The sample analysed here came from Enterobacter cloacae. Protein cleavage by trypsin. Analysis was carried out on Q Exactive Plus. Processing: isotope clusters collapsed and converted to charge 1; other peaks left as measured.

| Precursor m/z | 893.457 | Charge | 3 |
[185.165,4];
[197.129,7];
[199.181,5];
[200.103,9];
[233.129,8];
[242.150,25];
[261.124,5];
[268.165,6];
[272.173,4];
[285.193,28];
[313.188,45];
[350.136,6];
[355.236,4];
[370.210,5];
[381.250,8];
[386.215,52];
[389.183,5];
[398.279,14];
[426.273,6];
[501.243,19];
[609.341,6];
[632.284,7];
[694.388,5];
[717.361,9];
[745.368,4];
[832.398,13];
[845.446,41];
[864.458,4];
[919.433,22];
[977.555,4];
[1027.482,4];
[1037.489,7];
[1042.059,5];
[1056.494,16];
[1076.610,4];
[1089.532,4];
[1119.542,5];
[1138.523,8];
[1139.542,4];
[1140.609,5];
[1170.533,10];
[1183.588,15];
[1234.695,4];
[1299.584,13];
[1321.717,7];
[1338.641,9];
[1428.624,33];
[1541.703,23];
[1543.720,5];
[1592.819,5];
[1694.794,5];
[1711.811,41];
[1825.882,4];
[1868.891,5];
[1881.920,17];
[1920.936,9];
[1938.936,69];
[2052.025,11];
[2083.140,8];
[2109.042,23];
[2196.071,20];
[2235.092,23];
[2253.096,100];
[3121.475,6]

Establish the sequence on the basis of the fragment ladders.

Taking the precursor at m/z 893.457 with its charge of 3+, we get a neutral mass of 2677.349 Da.

y series, C-terminal residue first, counted from water plus a proton (19.018):
y2 272.173: +253.155 = maybe P + R; order not shown
y? 386.215: +114.042 = a gap consistent with N, or G + G
y? 501.243: +115.028 = a gap consistent with D
y? 632.284: +131.041 = M
y? 745.368: +113.084 = L/I
y? 832.398: +87.030 = S
y? 919.433: +87.035 = S
y? 1056.494: +137.061 = H
y? 1170.533: +114.039 = N
y? 1299.584: +129.051 = E
y? 1428.624: +129.040 = E
y? 1541.703: +113.079 = L/I
y? 1711.811: +170.108 = maybe A + V, or G + L/I; order not shown
y? 1881.920: +170.109 = maybe A + V, or G + L/I; order not shown
y? 1938.936: +57.016 = G
y? 2052.025: +113.089 = L/I
y? 2109.042: +57.017 = G
y? 2196.071: +87.029 = S
y? 2253.096: +57.025 = G
Gap between the last y ion and the whole peptide (MH+): 425.26 = an unassigned stretch

b fragments, read from the N-terminus, starting with one proton (1.007):
b? 242.150: +241.143 = maybe L/I + Q; order not shown
b? 313.188: +71.038 = A
b? 426.273: +113.085 = L/I

Sequence with mass gaps: (241.143 Da)ALGSGLG(170.109 Da)(170.108 Da)LEENHSSLM(115.028 Da)(114.042 Da)(253.155 Da). L stands for leucine or isoleucine, which have the same mass.

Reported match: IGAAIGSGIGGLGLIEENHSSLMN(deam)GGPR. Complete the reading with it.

IGA weighs 241.143, for the gap of 241.143.
GL weighs 170.106, for the gap of 170.109.
GL weighs 170.106, for the gap of 170.108.
N(deam) weighs 115.027, for the gap of 115.028.
GG weighs 114.043, for the gap of 114.042.
PR weighs 253.154, for the gap of 253.155.
Whole peptide: calculated 2677.349 Da, measured 2677.349.

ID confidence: almost certain, 99%
Labelled peaks: 272.173 y2, 386.215 y4, 501.243 y5, 632.284 y6, 745.368 y7, 832.398 y8, 919.433 y9, 1056.494 y10, 1170.533 y11, 1299.584 y12, 1428.624 y13, 1541.703 y14, 1711.811 y16, 1881.920 y18, 1938.936 y19, 2052.025 y20, 2109.042 y21, 2196.071 y22, 2253.096 y23, 1183.588 y24++, 242.150 b3, 313.188 b4, 426.273 b5, 1694.794 y16-NH3, 1920.936 y19-H2O, 1089.532 y22-H2O++, 2235.092 y23-H2O, 609.341 b8-H2O, 285.193 a4, 398.279 a5, 200.103 internal GAA